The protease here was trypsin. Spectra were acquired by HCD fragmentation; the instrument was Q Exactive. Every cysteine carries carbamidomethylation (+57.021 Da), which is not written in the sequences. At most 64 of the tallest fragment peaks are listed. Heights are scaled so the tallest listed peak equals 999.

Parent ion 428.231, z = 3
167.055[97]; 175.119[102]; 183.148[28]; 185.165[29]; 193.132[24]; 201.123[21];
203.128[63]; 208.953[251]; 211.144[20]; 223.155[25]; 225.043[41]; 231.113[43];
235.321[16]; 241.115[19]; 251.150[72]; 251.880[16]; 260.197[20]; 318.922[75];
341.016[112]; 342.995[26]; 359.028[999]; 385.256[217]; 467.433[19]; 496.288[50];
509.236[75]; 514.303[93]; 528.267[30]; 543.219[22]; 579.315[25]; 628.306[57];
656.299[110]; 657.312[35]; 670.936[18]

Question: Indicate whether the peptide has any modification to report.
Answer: The answer is no.

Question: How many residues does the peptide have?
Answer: The peptide is 10 residues long.

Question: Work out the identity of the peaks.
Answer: y3 (385.256), b5 (656.299), y1 (175.119), y4 (514.303), b4 (509.236), b2 (251.150), a5 (628.306), y4-H2O (496.288), a2 (223.155), y3^2 (193.132)

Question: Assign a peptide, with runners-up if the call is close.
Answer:
- HLEEFLEPIR	99%